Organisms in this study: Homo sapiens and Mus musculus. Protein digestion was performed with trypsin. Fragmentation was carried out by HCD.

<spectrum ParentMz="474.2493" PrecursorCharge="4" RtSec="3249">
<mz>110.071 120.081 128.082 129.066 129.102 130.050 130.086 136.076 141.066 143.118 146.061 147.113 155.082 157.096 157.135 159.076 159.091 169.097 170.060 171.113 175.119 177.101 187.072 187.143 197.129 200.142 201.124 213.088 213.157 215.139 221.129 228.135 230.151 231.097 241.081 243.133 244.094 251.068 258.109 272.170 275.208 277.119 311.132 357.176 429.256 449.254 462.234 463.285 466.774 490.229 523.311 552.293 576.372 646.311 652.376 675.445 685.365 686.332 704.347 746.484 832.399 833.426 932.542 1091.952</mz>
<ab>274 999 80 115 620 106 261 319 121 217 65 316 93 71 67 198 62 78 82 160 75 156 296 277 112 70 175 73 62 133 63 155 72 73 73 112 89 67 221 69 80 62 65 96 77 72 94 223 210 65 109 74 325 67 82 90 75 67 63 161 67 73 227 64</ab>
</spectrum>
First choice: VGEGFEETLGEAVISTKK [tentative, 50%]; VGEGFEETLGEAVLSTKK [tentative, 50%]
The I/L forms fit the peaks equally well.
Observed mass: 1892.968 Da
Explained peaks, assuming the first:
| m/z | ion |
|---|---|
| 120.081 | immonium F |
| 129.102 | a2 |
| 130.086 | y1-NH3 |
| 143.118 | int(LG-CO) |
| 147.113 | y1 |
| 157.096 | b2 |
| 159.076 | int(GE-CO) |
| 171.113 | int(LG) |
| 187.072 | int(GE) |
| 187.143 | int(TL-CO) |
| 197.129 | int(TL-H2O) |
| 201.124 | int(IS) |
| 213.088 | int(ET-H2O) |
| 215.139 | int(TL) |
| 230.151 | int(TK) |
| 231.097 | int(ET) |
| 244.094 | int(GEG) |
| 258.109 | int(GEA) |
| 275.208 | y2 |
| 277.119 | int(FE) |
| 357.176 | int(GEAV) |
| 429.256 | y8-H2O²⁺ |
| 462.234 | a5 |
| 463.285 | y4 |
| 466.774 | y9²⁺ |
| 490.229 | b5 |
| 523.311 | y10²⁺ |
| 576.372 | y5 |
| 675.445 | y6 |
| 746.484 | y7 |
| 932.542 | y9 |